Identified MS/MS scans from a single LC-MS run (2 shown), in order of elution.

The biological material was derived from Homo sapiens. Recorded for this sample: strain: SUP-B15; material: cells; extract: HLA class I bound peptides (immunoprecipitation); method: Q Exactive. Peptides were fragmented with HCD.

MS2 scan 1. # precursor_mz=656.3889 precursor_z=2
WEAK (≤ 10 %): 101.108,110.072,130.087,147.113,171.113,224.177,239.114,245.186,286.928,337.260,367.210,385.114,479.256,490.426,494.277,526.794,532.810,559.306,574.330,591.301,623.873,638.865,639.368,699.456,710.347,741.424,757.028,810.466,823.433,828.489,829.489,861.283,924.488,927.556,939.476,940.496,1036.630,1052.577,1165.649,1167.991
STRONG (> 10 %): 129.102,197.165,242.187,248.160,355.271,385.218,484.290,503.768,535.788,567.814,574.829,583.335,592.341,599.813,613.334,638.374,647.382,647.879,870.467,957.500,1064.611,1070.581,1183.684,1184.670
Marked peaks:
147.11  y1
248.16  y2
385.22  y3
484.29  y4
613.33  y5
741.42  y6
870.47  y7
957.50  y8
479.26  y8(2+)
1070.58  y9
535.79  y9(2+)
1183.68  y10
592.34  y10(2+)
242.19  b2
355.27  b3
828.49  b7
927.56  b8
1064.61  b9
532.81  b9(2+)
1165.65  b10
583.34  b10(2+)
129.10  y1-H2O
130.09  y1-NH3
367.21  y3-H2O
939.48  y8-H2O
1052.58  y9-H2O
526.79  y9-H2O(2+)
224.18  b2-H2O
337.26  b3-H2O
810.47  b7-H2O
574.33  b10-H2O(2+)
574.83  b10-NH3(2+)
101.11  a1
647.38  precursor-H2O(2+)
647.88  precursor-NH3(2+)
239.11  internal-HT
110.07  imm. H
829.49  b7 13C
Top hit: KLLSEKEVHTK
Certainty: high
Precursor mass error: +5.7 ppm; Intensity explained: 68%; Backbone bonds with an ion: 10 of 10

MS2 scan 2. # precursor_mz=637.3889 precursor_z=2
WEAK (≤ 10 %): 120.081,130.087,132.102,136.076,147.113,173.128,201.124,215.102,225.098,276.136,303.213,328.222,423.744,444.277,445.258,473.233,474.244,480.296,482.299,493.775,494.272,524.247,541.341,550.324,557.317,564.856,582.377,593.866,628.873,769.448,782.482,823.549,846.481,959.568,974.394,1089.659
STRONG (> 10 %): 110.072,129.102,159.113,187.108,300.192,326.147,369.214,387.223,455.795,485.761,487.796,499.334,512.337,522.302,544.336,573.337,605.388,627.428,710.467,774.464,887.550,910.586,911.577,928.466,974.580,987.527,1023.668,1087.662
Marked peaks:
147.11  y1
303.21  y2
499.33  y4
627.43  y5
774.46  y6
887.55  y7
444.28  y7(2+)
974.58  y8
487.80  y8(2+)
1087.66  y9
544.34  y9(2+)
593.87  y10(2+)
187.11  b2
300.19  b3
387.22  b4
129.10  y1-H2O
130.09  y1-NH3
710.47  y6-CH4SO
823.55  y7-CH4SO
910.59  y8-CH4SO
455.80  y8-CH4SO(2+)
1023.67  y9-CH4SO
512.34  y9-CH4SO(2+)
369.21  b4-H2O
482.30  b5-H2O
159.11  a2
605.39  precursor-CH4SO(2+)
628.87  precursor-NH3(2+)
173.13  internal-IS-CO
201.12  internal-IS
276.14  internal-M[+15.9949]K
Top hit: SVISIM[+15.9949]KPVRK
Certainty: high
Precursor mass error: +3.5 ppm; Intensity explained: 76%; Backbone bonds with an ion: 9 of 10